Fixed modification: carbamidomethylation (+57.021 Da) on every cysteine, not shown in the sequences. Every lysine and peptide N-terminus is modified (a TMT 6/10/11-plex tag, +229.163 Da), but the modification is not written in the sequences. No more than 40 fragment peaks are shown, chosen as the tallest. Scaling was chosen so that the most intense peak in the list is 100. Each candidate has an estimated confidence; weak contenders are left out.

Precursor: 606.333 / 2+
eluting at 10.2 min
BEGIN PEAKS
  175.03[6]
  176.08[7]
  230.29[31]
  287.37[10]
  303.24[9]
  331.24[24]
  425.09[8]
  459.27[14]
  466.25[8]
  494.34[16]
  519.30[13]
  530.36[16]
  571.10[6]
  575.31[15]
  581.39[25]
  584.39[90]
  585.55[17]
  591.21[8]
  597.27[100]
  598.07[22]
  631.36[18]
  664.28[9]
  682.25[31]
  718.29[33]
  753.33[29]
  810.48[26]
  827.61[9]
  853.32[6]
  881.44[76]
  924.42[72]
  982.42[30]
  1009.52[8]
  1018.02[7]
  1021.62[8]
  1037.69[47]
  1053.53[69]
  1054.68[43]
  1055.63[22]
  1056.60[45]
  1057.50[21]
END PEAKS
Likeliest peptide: TYSTAGNLR
Conf.: very strong
Theoretical neutral mass: 1210.6509 Da | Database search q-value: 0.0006 | Order taken from the database: none
Matched peaks:
597.27  precursor-H2O++
881.44  y8
924.42  b7
1037.69  b8
718.29  y7
682.25  b4
230.29  y4++
753.33  b5
810.48  b6
581.39  b3
331.24  b1
631.36  y6
530.36  y5
494.34  b2
459.27  y4
303.24  a1
664.28  b4-H2O
466.25  a2
1009.52  a8
175.03  y1

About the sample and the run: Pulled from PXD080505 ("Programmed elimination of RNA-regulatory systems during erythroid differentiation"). Organisms in this study: Homo sapiens and Mus musculus. Experimental condition: material: sorted blood reticulocytes; method: TMT multiplexed, SPS-MS3 with FAIMS; fraction: BPRP fraction 01. The digestion used trypsin. Frag. method: CID. The fragment scans are low resolution (about ±0.5 m/z).